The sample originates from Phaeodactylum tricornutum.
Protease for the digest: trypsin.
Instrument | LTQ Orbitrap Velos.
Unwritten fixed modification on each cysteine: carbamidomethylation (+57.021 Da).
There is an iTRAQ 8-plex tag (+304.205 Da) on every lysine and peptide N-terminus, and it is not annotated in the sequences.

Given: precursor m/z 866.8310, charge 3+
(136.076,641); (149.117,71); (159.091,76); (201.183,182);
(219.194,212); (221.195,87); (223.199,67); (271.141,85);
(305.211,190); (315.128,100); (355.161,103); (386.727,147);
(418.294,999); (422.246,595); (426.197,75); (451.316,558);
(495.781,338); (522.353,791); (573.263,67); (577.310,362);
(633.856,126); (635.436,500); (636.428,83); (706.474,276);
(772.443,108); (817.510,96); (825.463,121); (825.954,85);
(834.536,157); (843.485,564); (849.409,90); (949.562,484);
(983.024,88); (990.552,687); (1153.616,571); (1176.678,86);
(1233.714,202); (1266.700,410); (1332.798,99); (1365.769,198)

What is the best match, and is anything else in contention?
* LPEQAFYLVGNIDQAIAK (0.99)

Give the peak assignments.
451.316: y1, 522.353: y2, 635.436: y3, 706.474: y4, 834.536: y5, 949.562: y6, 1176.678: y8, 1233.714: y9, 418.294: b1, 772.443: b4, 843.485: b5, 990.552: b6, 1153.616: b7, 1266.700: b8, 1365.769: b9, 817.510: y5-NH3, 271.141: internal VGN, 315.128: internal DQA, 355.161: internal PEQ, 426.197: internal PEQA, 573.263: internal PEQAF, 136.076: imm Y, 305.211: whole tag

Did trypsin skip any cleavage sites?
None were missed.

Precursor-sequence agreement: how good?
A theoretical m/z of 866.8299 puts the error at +1.3 ppm.